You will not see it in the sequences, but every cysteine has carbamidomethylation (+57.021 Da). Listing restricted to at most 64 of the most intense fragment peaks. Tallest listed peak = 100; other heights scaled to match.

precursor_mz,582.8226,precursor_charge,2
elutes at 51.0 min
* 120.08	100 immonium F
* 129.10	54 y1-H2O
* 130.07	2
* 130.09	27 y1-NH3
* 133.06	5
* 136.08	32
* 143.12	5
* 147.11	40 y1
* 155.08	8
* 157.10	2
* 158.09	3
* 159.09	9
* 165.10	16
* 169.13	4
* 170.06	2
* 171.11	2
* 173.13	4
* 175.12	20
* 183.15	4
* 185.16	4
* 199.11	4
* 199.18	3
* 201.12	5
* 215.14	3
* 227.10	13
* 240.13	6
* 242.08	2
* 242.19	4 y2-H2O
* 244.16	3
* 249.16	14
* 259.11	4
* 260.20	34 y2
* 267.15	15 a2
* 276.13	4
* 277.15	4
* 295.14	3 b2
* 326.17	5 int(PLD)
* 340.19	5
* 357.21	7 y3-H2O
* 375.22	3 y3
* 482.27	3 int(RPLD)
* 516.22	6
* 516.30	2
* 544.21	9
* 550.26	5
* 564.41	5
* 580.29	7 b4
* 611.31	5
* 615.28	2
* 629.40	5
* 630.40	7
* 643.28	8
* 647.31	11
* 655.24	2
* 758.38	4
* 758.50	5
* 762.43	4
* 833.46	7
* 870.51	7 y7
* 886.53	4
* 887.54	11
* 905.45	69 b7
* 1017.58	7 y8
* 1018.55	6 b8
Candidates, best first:
- FFERPLDLK (confidence 99%)
PTMs: none
Mass error: -2.8 ppm
Share of listed intensity explained: 57%
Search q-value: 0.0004
Taxon: Mus musculus
Residues whose order the peaks leave open: E3-R4, P5-L6

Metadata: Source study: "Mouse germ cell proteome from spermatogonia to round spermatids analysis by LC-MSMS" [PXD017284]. Source species: Mus musculus. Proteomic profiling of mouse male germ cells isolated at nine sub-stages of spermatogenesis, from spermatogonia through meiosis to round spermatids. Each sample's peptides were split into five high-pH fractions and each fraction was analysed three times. Proteins were digested with trypsin. Mass spectrometer Q Exactive HF, fragmentation HCD.